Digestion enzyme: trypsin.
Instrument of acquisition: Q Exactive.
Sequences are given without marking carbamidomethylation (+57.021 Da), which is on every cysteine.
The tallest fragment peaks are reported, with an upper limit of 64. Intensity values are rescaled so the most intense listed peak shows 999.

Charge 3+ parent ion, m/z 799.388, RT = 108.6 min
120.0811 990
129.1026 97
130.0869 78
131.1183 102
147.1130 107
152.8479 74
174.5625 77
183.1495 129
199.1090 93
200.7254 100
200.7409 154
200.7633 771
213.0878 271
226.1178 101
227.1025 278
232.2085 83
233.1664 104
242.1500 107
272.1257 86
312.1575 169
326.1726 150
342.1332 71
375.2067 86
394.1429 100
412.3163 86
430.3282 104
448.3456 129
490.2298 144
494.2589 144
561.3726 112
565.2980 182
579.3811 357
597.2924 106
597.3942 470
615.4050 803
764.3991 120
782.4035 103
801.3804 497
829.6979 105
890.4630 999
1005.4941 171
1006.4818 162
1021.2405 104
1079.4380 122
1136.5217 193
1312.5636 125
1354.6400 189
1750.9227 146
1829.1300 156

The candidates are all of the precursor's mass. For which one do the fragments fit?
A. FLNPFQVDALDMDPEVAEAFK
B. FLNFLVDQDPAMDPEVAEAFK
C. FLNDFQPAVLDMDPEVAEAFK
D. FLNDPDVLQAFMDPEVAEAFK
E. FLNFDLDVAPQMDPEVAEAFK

It's D: FLNDPDVLQAFMDPEVAEAFK.

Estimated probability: 99%
Explained peaks: 147.11 = y1+; 494.26 = y4+; 565.30 = y5+; 890.46 = y8+; 1005.49 = y9+; 1136.52 = y10+; 1354.64 = y12+; 375.21 = b3+; 490.23 = b4+; 801.38 = b7+; 129.10 = y1-H2O+; 130.09 = y1-NH3+; 233.17 = a2+; 272.13 = int. AEA; 312.16 = int. PDV; 326.17 = int. PEV; 394.14 = int. FMD; 597.29 = int. PEVAEA; 120.08 = Imm-F